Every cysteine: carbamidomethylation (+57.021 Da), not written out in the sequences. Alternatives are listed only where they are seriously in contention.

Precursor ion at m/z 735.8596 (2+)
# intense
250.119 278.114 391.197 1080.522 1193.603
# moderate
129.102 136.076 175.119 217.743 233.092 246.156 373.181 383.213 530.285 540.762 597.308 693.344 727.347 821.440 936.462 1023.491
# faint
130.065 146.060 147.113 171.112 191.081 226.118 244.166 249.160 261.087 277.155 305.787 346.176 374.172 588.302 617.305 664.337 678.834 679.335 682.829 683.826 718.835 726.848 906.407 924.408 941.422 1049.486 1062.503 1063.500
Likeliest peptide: NYIGSDKYFHAR 99%
Modified residues: none
Precursor mass error: -0.3 ppm
Neutral mass: 1469.705 Da
Stretches of unproven order: none
Ion assignments:
  250.119 a2
  1080.522 y9
  278.114 b2
  1193.603 y10
  391.197 b3
  136.076 immonium Y
  175.119 y1
  821.440 y6
  693.344 y5
  597.308 y10^2
  530.285 y4
  1023.491 y8
  383.213 y3
  246.156 y2
  936.462 y7
  540.762 y9^2
  373.181 b3-18
  727.347 precursor-17^2
  249.160 int. YI-28
  1063.500 y9-17
  374.172 b3-17
  261.087 b2-17
  1062.503 y9-18
  679.335 y11^2 iso1
  678.834 y11^2
  277.155 int. YI
  726.848 precursor-18^2
  588.302 y10-18^2
  924.408 b8-17
  171.112 int. IG
  941.422 b8

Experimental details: This sample is of Homo sapiens origin. Sample conditions: material: HDL from plasma; clinical group: hemodialysis, non-diabetic. The sample was digested using trypsin. Recorded on Q Exactive.